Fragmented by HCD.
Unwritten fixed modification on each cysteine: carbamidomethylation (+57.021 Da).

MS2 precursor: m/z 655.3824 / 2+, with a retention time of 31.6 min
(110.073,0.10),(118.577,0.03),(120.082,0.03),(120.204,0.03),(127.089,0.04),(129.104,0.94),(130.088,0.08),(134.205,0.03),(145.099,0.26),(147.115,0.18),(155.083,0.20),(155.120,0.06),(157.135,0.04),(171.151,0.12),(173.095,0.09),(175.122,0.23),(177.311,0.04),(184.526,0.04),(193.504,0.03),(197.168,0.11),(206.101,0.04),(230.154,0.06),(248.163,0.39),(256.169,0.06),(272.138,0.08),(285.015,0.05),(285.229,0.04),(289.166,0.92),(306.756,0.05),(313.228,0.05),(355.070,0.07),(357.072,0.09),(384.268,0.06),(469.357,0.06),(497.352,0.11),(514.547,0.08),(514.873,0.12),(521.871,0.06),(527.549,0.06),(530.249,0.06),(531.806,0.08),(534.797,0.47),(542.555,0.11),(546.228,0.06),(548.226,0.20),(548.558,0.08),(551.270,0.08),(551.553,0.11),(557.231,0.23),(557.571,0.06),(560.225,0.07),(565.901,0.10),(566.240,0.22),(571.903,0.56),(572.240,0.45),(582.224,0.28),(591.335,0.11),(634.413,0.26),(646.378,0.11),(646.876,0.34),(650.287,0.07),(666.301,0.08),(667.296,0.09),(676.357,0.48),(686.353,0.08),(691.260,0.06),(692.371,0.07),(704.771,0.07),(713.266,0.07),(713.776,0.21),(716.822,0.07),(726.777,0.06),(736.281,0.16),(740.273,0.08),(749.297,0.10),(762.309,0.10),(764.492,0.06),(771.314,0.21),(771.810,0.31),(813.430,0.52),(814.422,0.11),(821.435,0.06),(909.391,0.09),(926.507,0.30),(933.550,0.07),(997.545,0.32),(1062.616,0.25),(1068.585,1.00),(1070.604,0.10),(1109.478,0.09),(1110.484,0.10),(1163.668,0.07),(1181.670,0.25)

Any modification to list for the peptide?
No reportable modification.

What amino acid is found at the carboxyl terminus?
K (lysine).

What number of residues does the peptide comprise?
A total of 12 residues.

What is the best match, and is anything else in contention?
KIAALHGLEETK - confident, 99%

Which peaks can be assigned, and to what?
147.115 y1 | 248.163 y2 | 676.357 y6 | 813.430 y7 | 926.507 y8 | 997.545 y9 | 1068.585 y10 | 534.797 y10++ | 1181.670 y11 | 591.335 y11++ | 313.228 b3 | 384.268 b4 | 497.352 b5 | 634.413 b6 | 1062.616 b10 | 531.806 b10++ | 1163.668 b11 | 129.104 y1-H2O | 130.088 y1-NH3 | 230.154 y2-H2O | 285.229 a3 | 469.357 a5 | 646.378 precursor-H2O++ | 646.876 precursor-NH3++ | 256.169 internal-IAA | 110.073 imm(H)

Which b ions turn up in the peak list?
b3, b4, b5, b6, b10 and b11.